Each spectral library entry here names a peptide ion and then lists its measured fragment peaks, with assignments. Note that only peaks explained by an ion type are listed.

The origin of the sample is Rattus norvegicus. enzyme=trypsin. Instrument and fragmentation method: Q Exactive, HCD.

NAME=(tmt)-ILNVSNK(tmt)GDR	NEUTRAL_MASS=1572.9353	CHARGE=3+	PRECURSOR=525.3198
# m/e	Height (%)	Ion
112.087	9	immonium R-NH3
157.108	3	y(1)-H2O
158.092	14	y(1)-NH3
175.119	100	y(1)
230.170	95	whole tag
315.260	22	a(1)
343.254	36	b(1)
347.168	7	y(3)
352.716	3	y(4)^2
401.226	3	y(5)-NH3^2
453.255	3	y(6)^2
456.339	29	b(2)
502.788	4	y(7)^2
519.315	16	p-H2O^3
559.808	9	y(8)^2
570.381	46	b(3)
614.394	8	b(7)^2
616.351	48	y(9)^2
669.449	12	b(4)
700.419	44	b(9)^2
801.442	7	y(5)-NH3
818.471	6	y(5)
888.472	11	y(6)-NH3
905.498	9	y(6)
1004.565	3	y(7)
1118.607	9	y(8)
1231.685	8	y(9)
Posterior probability: 99%

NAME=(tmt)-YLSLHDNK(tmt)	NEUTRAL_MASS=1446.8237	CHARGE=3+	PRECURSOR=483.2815
# m/e	Height (%)	Ion
110.071	100	immonium H
136.076	1	immonium Y
230.170	54	whole tag
253.093	12	int. HD
362.700	2	y(4)-H2O^2
365.237	8	a(1)
367.136	2	int. HDN
371.705	19	y(4)^2
376.275	24	y(1)
393.233	24	b(1)
422.248	4	b(5)^2
428.246	2	y(5)^2
473.291	7	y(2)-NH3
477.608	1	p-NH3^3
478.323	5	a(2)
479.763	9	b(6)^2
490.318	47	y(2)
506.317	35	b(2)
528.305	2	y(7)^2
565.354	11	a(3)
575.338	22	b(3)-H2O
587.333	3	y(3)-H2O
588.319	3	y(3)-NH3
593.349	99	b(3)
605.345	67	y(3)
678.438	16	a(4)
688.422	16	b(4)-H2O
706.433	41	b(4)
742.403	11	y(4)
Posterior probability: 99%

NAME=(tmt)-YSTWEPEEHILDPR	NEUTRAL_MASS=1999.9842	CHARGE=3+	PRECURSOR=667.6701
# m/e	Height (%)	Ion
102.055	7	immonium E
110.071	45	immonium H
112.087	2	immonium R-NH3
136.076	9	immonium Y
158.092	7	y(1)-NH3
159.092	7	immonium W
175.119	27	y(1)
199.107	2	int. EP-CO
227.102	7	int. EP
230.170	31	whole tag
251.150	2	int. HI
254.161	3	y(2)-H2O
255.145	8	y(2)-NH3
267.108	7	int. EH
272.171	100	y(2)
356.144	4	int. EPE
479.260	4	int. HILD
493.203	2	int. PEEH
553.316	2	a(3)
581.311	7	b(3)
694.816	3	b(9)^2
767.387	6	b(4)
868.440	3	a(5)
878.427	2	b(5)-H2O
896.431	17	b(5)
897.435	17	b(5)+i
1105.552	2	y(9)
1122.524	2	b(7)
1123.527	2	b(7)+i
1251.560	8	b(8)
Posterior probability: 99%

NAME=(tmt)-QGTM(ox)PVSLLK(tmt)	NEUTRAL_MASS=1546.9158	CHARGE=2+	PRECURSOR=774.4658
# m/e	Height (%)	Ion
230.170	26	whole tag
330.234	14	a(1)
358.229	11	b(1)
376.276	15	y(1)
415.250	4	b(2)
488.303	6	a(3)
489.360	7	y(2)
516.298	12	b(3)
599.334	8	b(4)-CH4SO
602.443	5	y(3)
663.333	3	b(4)
689.476	9	y(4)
742.466	100	p-CH4SO^2
795.455	4	b(6)-CH4SO
859.455	1	b(6)
882.487	4	b(7)-CH4SO
885.597	15	y(6)
968.636	4	y(7)-CH4SO
995.572	3	b(8)-CH4SO
1059.570	1	b(8)
1069.680	2	y(8)-CH4SO
1108.657	4	b(9)-CH4SO
1126.703	7	y(9)-CH4SO
Posterior probability: 99%

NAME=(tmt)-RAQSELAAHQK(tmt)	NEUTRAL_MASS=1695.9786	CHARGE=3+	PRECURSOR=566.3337
# m/e	Height (%)	Ion
110.071	69	immonium H
181.108	5	int. AH-CO
209.103	9	int. AH
230.170	33	whole tag
266.124	8	int. HQ
280.140	3	int. AAH
321.200	41	y(3)^2
356.718	9	y(4)^2
376.275	60	y(1)
386.271	4	b(1)
401.224	43	b(5)^2
448.781	3	y(6)^2
457.766	31	b(6)^2
486.323	9	y(2)-H2O
487.306	21	y(2)-NH3
493.284	42	b(7)^2
504.333	100	y(2)
528.803	24	b(8)^2
560.659	10	p-NH3^3
560.992	17	p-NH3^3+i
568.340	6	b(3)-NH3
597.332	9	b(9)^2
641.392	34	y(3)
655.371	4	b(4)-NH3
661.361	5	b(10)^2
661.860	7	b(10)^2+i
712.429	16	y(4)
783.471	10	y(5)
784.409	16	b(5)-NH3
801.441	24	b(5)
886.530	5	a(6)
897.494	7	b(6)-NH3
914.525	13	b(6)
957.566	18	a(7)
968.535	9	b(7)-NH3
985.562	23	b(7)
1028.604	39	a(8)
1039.575	7	b(8)-NH3
1056.599	36	b(8)
1193.657	4	b(9)
Posterior probability: 99%